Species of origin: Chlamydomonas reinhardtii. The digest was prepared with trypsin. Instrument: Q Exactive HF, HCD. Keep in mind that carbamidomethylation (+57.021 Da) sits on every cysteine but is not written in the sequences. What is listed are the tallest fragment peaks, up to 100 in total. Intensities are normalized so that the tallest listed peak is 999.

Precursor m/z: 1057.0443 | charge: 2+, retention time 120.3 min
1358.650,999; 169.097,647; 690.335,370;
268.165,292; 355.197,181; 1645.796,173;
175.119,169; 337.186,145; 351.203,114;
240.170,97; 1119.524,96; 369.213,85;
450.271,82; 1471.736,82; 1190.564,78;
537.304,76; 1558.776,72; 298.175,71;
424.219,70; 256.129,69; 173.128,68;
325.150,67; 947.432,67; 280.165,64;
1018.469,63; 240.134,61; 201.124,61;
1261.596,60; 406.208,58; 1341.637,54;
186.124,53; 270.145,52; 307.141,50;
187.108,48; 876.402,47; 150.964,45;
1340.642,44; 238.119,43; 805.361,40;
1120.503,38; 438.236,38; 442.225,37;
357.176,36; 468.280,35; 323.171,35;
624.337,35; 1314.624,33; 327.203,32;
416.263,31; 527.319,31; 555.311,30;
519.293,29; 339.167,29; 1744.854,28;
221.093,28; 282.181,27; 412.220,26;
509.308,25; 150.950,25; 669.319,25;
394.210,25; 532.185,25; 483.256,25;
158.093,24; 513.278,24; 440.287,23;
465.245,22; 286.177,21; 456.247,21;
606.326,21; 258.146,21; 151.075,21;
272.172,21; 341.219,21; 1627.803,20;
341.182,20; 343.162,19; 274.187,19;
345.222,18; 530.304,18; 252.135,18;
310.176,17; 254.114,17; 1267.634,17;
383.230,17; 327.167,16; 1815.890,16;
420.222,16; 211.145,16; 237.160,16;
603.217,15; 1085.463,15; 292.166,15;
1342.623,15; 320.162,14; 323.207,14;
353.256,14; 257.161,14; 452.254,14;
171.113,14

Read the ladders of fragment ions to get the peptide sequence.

Precursor record: m/z 1057.0443 | charge 2+ | neutral mass 2112.074 Da.

The y ladder begins at 19.018 (water plus a proton) and is read from the C-terminus:
y1 175.119: +156.101 = R
y2 274.187: +99.068 = V
y3 345.222: +71.035 = A
y4 416.263: +71.041 = A
y5 530.304: +114.041 = N
y6 690.335: +160.031 = C(+57.02)
y7 805.361: +115.026 = D
y8 876.402: +71.041 = A
y9 947.432: +71.030 = A
y10 1018.469: +71.037 = A
y11 1119.524: +101.055 = T
y12 1190.564: +71.040 = A
y13 1261.596: +71.032 = A
y14 1358.650: +97.054 = P
y15 1471.736: +113.086 = L/I
y16 1558.776: +87.040 = S
y17 1645.796: +87.020 = S
y18 1744.854: +99.058 = V
y19 1815.890: +71.036 = A
How far from the last y ion to MH+? 297.19 = a stretch that the mass alone does not identify

b ions, from the N-terminus, starting at a proton (1.007):
b2 201.124: +200.117 = a gap that fits L/I + S, or T + V (order open)
b3 298.175: +97.051 = P
b4 369.213: +71.038 = A
b5 468.280: +99.067 = V
b6 555.311: +87.031 = S

These singly charged ions give only part of the sequence: [gap 200.117]PAVSSLPAATAAADCNAAVR. Leu and Ile weigh the same, so both are written L.

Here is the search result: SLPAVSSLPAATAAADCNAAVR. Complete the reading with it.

200.117 Da is SL, whose residues add up to 200.116.
Calculated mass 2112.063 Da; observed 2112.074 Da.

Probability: 99%
Peaks accounted for:
y14 1358.650
internal PA 169.097
y6 690.335
internal PAV 268.165
internal PAVS 355.197
y17 1645.796
y1 175.119
b4-H2O 351.203
y11 1119.524
b4 369.213
b5-H2O 450.271
y15 1471.736
y12 1190.564
b6-H2O 537.304
y16 1558.776
b3 298.175
a2 173.128
y9 947.432
b3-H2O 280.165
y10 1018.469
internal PAA 240.134
b2 201.124
y13 1261.596
y14-NH3 1341.637
internal VS 187.108
y8 876.402
y14-H2O 1340.642
y7 805.361
b5 468.280
b7-H2O 624.337
y4 416.263
a6 527.319
b6 555.311
y18 1744.854
internal LPA 282.181
internal PAATA 412.220
internal PAATAA 483.256
y1-NH3 158.093
y5-NH3 513.278
a5 440.287
internal AVS 258.146
a4 341.219
y17-H2O 1627.803
internal PAAT 341.182
y2 274.187
y3 345.222
y5 530.304
y19 1815.890
internal LP 211.145
y2-NH3 257.161
internal AV 171.113